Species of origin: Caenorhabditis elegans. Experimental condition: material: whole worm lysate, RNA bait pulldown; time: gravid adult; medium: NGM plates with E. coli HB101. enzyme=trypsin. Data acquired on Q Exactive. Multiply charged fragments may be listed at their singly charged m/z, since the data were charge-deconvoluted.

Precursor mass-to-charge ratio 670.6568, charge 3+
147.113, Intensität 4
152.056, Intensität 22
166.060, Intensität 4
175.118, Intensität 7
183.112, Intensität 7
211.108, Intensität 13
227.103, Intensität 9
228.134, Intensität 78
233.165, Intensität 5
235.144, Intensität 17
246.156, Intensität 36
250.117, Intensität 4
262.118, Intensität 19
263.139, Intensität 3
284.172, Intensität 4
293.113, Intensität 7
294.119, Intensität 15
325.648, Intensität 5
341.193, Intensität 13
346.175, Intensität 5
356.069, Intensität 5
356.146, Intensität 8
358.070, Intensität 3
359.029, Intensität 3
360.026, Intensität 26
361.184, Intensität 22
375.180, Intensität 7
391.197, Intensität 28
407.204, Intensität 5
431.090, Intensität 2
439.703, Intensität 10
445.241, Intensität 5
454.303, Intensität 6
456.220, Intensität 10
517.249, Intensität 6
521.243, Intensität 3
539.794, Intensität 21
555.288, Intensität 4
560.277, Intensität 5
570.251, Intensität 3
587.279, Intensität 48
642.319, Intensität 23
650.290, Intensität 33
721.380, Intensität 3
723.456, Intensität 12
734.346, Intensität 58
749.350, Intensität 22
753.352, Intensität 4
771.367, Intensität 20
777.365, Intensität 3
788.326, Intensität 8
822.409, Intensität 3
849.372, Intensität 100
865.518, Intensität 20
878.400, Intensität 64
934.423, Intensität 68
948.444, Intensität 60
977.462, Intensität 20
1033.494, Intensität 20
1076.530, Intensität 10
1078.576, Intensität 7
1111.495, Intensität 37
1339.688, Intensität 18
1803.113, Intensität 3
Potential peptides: {"[Formyl]-HQINEVEVVYESVDGHK": "85%"}
Modifications: formylation on the N-terminus | Theoretical neutral mass: 2008.9490 Da | Error: -0.2 ppm | Cleavages seen: 16 of 16 | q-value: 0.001 | Organism: Caenorhabditis elegans | Stretches of unproven order: none
Annotated peaks:
mz,ion
934.423,y_8
878.400,b_7
650.290,b_5
642.319,y_6
749.350,b_6
1033.494,y_9
977.462,b_8
771.367,y_7
294.119,b_2
341.193,y_3
456.220,y_4
1076.530,b_9
439.703,b_7++
375.180,b_6++
517.249,y_9++
325.648,b_5++
407.204,b_3
753.352,y_7-H2O
555.288,y_5
166.060,b_1
147.113,y_1
284.172,y_2
521.243,b_4